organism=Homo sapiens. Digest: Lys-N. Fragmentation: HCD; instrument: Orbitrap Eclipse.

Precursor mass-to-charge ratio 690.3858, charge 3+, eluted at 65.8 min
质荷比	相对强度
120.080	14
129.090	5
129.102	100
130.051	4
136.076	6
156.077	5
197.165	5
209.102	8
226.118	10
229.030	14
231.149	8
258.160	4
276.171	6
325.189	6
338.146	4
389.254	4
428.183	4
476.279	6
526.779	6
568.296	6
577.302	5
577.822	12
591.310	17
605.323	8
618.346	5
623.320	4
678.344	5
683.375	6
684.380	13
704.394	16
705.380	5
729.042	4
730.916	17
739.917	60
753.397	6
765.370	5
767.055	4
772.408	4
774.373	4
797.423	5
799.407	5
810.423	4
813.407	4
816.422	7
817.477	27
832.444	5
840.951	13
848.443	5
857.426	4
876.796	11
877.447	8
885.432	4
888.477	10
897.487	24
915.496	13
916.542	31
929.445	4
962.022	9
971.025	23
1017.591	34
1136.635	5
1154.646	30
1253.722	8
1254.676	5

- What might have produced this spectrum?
  KFLSDPQVHTVLVERSTL (confident)

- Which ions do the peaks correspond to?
  imm F at 120.080; PQ internal at 226.118; b2-H2O at 258.160; b2 at 276.171; PQV internal at 325.189; b3 at 389.254; b4 at 476.279; b9^2+ at 526.779; b10-H2O^2+ at 568.296; b10^2+ at 577.302; y10^2+ at 577.822; b5 at 591.310; y5 at 605.323; b12^2+ at 683.375; prec-H2O^3+ at 684.380; y6 at 704.394; y13-H2O^2+ at 730.916; y13^2+ at 739.917; b14^2+ at 797.423; b7-NH3 at 799.407; b7 at 816.422; y7 at 817.477; y15-NH3^2+ at 832.444; y15^2+ at 840.951; y16-H2O^2+ at 888.477; y16^2+ at 897.487; b8 at 915.496; y8 at 916.542; y17-H2O^2+ at 962.022; y17^2+ at 971.025; y9 at 1017.591; y10-H2O at 1136.635; y10 at 1154.646; y11 at 1253.722

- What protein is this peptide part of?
  Cytoplasmic dynein 1 heavy chain 1 (DYNC1H1, Q14204), residues 67 to 84.

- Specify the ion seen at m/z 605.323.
  At m/z 605.323 the ion is y5, which denotes the last 5 residues (ERSTL), charge 1+.

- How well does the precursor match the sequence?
  The calculated m/z comes out at 690.3845, for an error of +1.9 ppm.